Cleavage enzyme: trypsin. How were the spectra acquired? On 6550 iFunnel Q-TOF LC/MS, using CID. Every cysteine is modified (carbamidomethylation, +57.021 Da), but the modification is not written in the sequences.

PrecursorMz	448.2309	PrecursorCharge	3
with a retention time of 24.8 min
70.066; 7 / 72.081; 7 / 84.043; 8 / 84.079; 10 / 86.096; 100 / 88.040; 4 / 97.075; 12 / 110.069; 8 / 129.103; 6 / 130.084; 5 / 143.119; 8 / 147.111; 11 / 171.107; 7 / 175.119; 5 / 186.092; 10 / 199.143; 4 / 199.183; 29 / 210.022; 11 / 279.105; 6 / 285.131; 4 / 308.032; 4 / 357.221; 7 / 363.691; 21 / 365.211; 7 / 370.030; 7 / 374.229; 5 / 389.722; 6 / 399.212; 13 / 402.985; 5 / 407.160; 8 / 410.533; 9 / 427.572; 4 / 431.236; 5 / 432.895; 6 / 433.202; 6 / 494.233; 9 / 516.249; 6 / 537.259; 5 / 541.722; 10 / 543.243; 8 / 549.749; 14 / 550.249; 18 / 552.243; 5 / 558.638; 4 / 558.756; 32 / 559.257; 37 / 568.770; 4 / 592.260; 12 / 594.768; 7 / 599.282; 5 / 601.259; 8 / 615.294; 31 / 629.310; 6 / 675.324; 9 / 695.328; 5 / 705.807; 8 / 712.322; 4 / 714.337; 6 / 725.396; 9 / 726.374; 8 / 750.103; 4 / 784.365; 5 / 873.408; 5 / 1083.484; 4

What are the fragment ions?
| m/z | ion |
|---|---|
| 147.111 | y1 +K |
| 537.259 | y4 +NFE |
| 494.233 | y8++ |
| 558.756 | y9++ +E |
| 615.294 | y10++ +L |
| 410.533 | y10+++ |
| 129.103 | y1-H2O |
| 130.084 | y1-NH3 |
| 784.365 | y6-H2O |
| 549.749 | y9-H2O++ |
| 550.249 | y9-NH3++ |
| 199.183 | a2 |
| 84.043 | E-H2O immonium |
| 84.079 | K-NH3 immonium |
| 86.096 | L/I immonium |
| 110.069 | H immonium |
| 559.257 | y9++ M+1 |

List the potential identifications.
ILEGQQHNFEK (prob. 99%)